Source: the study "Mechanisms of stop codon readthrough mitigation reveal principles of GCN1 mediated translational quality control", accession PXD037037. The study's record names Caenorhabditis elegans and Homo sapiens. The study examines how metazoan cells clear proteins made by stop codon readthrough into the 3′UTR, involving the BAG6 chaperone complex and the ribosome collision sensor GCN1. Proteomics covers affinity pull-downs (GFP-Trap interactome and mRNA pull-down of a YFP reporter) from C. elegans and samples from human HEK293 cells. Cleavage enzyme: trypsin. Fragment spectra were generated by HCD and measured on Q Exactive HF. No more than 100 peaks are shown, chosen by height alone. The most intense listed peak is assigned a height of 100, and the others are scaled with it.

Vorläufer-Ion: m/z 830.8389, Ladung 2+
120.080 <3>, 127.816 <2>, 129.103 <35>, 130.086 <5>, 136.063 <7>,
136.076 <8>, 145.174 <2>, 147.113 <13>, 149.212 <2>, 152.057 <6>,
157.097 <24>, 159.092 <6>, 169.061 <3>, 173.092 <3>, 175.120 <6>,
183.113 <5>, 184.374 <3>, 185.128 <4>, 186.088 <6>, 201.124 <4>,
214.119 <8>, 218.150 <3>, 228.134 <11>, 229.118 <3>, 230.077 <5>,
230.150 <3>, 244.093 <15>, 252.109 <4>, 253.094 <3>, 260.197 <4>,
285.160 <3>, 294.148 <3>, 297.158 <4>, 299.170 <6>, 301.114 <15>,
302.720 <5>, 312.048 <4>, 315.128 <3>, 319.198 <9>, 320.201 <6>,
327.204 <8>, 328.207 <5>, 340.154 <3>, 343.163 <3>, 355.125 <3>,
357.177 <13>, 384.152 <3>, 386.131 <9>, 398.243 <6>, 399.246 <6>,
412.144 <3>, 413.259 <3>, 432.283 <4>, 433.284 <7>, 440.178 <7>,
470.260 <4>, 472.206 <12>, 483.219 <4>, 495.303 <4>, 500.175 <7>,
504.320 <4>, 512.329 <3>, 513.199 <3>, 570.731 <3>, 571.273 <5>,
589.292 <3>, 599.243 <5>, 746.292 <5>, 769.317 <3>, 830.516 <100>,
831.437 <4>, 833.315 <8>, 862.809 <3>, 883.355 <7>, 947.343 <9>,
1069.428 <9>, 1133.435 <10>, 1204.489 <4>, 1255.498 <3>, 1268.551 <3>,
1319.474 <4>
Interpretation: GVANDAWNSM(+15.99)VNHDD
ID confidence: near certain, 99%
Molecular formula: C67H97N21O27S; Error: +2.9 ppm; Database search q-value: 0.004; Species: Caenorhabditis elegans; Measured neutral mass: 1659.663 Da; Residues whose order the peaks leave open: G1-V2, N4-A6, S9-M10, H13-D15
Annotation:
m/z 386.131: y3
m/z 500.175: y4
m/z 599.243: y5
m/z 833.315: y7
m/z 947.343: y8
m/z 1133.435: y9
m/z 157.097: b2
m/z 228.134: b3
m/z 769.317: y7-CH4SO
m/z 883.355: y8-CH4SO
m/z 1069.428: y9-CH4SO
m/z 1255.498: y11-CH4SO
m/z 440.178: b5-NH3
m/z 129.103: a2
m/z 301.114: internal AND
m/z 159.092: Imm-W